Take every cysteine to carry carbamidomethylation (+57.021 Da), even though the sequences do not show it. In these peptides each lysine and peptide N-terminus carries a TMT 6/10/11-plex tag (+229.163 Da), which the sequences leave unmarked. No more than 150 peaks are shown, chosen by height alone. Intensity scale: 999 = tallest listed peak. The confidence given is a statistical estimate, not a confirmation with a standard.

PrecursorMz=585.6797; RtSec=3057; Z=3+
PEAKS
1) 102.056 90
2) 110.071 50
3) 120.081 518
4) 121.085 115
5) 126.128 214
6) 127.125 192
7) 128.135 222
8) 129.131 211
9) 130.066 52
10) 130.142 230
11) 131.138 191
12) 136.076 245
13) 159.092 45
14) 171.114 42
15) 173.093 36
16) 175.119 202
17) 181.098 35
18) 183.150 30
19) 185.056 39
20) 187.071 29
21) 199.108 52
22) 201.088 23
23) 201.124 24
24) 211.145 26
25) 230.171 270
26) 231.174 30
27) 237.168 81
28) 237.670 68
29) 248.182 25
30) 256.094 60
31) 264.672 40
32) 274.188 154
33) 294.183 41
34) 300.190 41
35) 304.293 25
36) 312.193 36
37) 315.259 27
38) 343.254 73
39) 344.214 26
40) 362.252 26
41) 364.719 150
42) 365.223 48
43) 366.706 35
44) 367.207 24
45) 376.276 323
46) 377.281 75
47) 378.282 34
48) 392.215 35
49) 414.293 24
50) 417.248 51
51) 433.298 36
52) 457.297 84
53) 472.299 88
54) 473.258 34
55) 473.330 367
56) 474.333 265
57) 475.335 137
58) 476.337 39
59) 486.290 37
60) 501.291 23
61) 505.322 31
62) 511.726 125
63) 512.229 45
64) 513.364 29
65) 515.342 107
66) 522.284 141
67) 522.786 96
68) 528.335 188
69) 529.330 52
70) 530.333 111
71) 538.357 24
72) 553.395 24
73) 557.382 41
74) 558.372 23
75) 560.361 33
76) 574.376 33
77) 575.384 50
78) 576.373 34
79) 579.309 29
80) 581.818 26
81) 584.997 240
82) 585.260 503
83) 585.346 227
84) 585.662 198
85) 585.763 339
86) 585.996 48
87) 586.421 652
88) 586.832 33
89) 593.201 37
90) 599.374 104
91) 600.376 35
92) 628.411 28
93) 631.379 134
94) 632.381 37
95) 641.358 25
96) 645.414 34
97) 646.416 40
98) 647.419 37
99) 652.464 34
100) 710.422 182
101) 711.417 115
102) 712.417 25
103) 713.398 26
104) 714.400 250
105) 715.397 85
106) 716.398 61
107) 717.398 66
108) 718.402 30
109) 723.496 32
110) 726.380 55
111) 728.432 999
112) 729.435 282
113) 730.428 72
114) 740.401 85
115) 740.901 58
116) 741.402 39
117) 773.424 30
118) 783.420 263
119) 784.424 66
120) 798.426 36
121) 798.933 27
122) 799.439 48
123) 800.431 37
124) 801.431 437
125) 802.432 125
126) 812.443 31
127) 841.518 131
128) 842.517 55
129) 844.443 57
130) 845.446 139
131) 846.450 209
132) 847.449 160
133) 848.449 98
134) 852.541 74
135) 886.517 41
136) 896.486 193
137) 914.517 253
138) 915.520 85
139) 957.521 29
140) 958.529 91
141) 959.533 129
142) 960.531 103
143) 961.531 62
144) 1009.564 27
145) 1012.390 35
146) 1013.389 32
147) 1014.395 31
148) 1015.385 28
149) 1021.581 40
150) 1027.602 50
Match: NLAADSLLPTLLER, high, 99%
Mods: only the fixed ones
Calculated monoisotopic mass: 1754.0141 Da
Error: +1.8 ppm
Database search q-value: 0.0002
Protein: Dedicator of cytokinesis 6 (Dock6, A0A8I6ANH8)
Precursor neutral mass: 1754.017 Da
Ions assigned:
728.432 y6
801.431 b6
729.435 y6 M+1
230.171 cleaved tag
783.420 b6-H2O
914.517 b7
714.400 b5
130.142 reporter ion
128.135 reporter ion
126.128 reporter ion
129.131 reporter ion
175.119 y1
127.125 reporter ion
131.138 reporter ion
528.335 b3
710.422 y6-H2O
364.719 y6²⁺
631.379 y5
841.518 y7
802.432 b6 M+1
530.333 y4
599.374 b4
102.056 E immonium
915.520 b7 M+1
715.397 b5 M+1
457.297 b2
784.424 b6-H2O M+1
716.398 b5 M+2
842.517 y7 M+1
199.108 int. PT
417.248 y3
1027.602 b8
365.223 y6²⁺ M+1
171.114 int. PT-CO
294.183 int. LPT-H2O
886.517 a7
632.381 y5 M+1
312.193 int. LPT
181.098 int. PT-H2O
600.376 b4 M+1
231.174 cleaved tag M+1
183.150 int. LP-CO
187.071 int. AD
344.214 b1
211.145 int. LP
641.358 y12-NH3²⁺
201.124 int. SL

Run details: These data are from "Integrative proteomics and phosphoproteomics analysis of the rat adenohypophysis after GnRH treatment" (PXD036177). Sample from Rattus norvegicus. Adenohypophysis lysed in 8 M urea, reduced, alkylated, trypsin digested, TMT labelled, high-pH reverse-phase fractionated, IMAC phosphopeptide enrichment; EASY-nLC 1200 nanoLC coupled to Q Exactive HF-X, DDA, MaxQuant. Sample conditions: material: adenohypophysis; multiplexed conditions: negative control and GnRH (gonadorelin) treated. The proteins underwent trypsin digestion. Fragmentation used: HCD.